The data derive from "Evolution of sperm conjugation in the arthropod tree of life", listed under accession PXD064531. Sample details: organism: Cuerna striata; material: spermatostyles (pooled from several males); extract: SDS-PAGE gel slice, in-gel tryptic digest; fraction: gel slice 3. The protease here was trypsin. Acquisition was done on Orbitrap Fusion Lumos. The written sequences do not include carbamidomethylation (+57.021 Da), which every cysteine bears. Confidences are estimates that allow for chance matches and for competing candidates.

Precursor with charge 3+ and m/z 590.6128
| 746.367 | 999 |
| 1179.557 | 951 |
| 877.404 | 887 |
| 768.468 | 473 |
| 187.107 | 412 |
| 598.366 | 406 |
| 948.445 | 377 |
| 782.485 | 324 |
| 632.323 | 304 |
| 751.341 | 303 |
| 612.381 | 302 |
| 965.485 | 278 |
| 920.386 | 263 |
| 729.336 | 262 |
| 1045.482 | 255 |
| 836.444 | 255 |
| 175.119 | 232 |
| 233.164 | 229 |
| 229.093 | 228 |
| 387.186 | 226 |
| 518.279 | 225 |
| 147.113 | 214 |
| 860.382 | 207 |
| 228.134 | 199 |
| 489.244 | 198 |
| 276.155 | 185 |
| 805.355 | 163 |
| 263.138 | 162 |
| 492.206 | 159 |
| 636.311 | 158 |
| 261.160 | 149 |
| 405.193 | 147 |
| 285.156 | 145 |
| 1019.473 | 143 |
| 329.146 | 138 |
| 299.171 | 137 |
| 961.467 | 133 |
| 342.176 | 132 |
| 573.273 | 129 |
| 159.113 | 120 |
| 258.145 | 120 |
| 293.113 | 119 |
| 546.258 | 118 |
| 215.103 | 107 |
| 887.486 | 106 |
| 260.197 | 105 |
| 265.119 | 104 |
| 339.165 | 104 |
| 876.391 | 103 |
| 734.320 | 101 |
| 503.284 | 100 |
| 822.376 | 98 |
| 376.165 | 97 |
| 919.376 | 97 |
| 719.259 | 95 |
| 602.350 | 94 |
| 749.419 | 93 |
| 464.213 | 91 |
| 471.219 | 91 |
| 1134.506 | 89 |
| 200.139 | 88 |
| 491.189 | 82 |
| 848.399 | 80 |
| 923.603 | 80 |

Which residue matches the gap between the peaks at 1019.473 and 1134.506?
Taking the difference yields 115.033, in agreement with aspartate (D), residue mass 115.027.

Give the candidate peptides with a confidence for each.
FLNNFDAAMNNLEEK
ID confidence: 99%

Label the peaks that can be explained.
746.37,y6
877.40,y7
948.45,y8
632.32,y5
751.34,b6
729.34,y6-NH3
233.16,a2
229.09,internal NN
387.19,y3-H2O
518.28,y4
147.11,y1
860.38,y7-NH3
228.13,internal LN
489.24,b4
276.16,y2
805.36,b7-NH3
636.31,b5
261.16,b2
405.19,y3
1019.47,y9
342.18,internal LNN
258.15,y2-H2O
876.39,b8-NH3
734.32,b6-NH3
822.38,b7
471.22,internal NNLE
1134.51,y10
200.14,internal LN-CO
491.19,internal NNFD

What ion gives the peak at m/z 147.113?
The peak at m/z 147.113 comes from y1, that is, the last residue (K), charge 1+.